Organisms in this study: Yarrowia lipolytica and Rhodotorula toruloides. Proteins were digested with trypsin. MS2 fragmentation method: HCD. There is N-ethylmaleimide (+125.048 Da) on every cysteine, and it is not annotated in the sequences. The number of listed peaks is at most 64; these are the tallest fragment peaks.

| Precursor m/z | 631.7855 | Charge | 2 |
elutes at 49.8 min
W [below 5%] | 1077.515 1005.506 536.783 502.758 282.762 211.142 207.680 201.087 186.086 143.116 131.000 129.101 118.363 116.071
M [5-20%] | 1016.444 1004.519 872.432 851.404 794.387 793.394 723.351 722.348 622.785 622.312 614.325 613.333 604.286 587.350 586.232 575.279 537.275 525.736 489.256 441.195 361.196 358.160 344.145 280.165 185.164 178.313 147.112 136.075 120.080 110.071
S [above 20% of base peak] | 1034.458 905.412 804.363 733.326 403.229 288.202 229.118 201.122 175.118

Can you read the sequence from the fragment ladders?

Precursor m/z = 631.7855, charge = 2+, neutral mass = 1261.556 Da.

The y series goes from the C-terminus, and its starting value is water plus a proton (19.018):
y1 175.118: +156.100 = R
y2 361.196: +186.078 = W
y3 489.256: +128.060 = Q
y4 604.286: +115.030 = D
y5 733.326: +129.040 = E
y6 804.363: +71.037 = A
y7 905.412: +101.049 = T
y8 1034.458: +129.046 = E
Remaining mass between the last y ion and MH+: 228.11 = tentatively D + L/I, or E + V, or M + P, or N + N, order unknown

b series, N-terminal end first, starting from the mass of a proton (1.007):
b2 229.118: +228.111 = tentatively D + L/I, or E + V, or M + P, order unknown
b3 358.160: +129.042 = E

These steps get as far as {228.111}ETAEDQWR, leaving the gaps open.

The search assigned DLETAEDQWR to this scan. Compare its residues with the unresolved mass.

Gap 228.111 -> DL (228.111)
Whole peptide: calculated 1261.557 Da, measured 1261.556.

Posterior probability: 99%
Peaks accounted for: 175.118: y1, 201.087: int AE, 201.122: a2, 229.118: b2, 358.160: b3, 361.196: y2, 441.195: b4-H2O, 489.256: y3, 604.286: y4, 622.785: prec-H2O 2+, 733.326: y5, 804.363: y6, 905.412: y7, 1016.444: y8-H2O, 1034.458: y8